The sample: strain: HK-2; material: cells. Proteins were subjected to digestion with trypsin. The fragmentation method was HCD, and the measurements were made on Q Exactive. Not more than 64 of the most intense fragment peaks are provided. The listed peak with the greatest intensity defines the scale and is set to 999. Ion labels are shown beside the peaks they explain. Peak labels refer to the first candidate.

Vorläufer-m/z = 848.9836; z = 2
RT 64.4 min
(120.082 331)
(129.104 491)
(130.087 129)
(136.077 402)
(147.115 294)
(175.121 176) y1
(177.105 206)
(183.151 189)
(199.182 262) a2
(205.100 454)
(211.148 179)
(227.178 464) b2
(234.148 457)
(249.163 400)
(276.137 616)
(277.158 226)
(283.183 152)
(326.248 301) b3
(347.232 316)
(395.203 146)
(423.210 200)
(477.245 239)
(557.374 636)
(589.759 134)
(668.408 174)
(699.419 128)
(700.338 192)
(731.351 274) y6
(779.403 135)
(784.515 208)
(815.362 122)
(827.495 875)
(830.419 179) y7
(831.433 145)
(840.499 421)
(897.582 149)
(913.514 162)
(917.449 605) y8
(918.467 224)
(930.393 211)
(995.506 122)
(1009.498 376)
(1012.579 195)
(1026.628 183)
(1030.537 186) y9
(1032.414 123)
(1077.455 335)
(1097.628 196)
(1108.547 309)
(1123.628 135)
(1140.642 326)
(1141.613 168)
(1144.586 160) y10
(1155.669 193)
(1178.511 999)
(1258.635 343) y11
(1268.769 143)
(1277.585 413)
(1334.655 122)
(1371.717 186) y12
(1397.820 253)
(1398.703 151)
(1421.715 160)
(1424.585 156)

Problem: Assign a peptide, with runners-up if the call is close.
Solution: LIVLNNLSVNAENQR (0.99)

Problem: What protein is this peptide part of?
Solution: Armadillo repeat-containing X-linked protein 3 (ARMCX3, Q9UH62), residues 184 to 198.

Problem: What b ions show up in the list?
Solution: b2 and b3.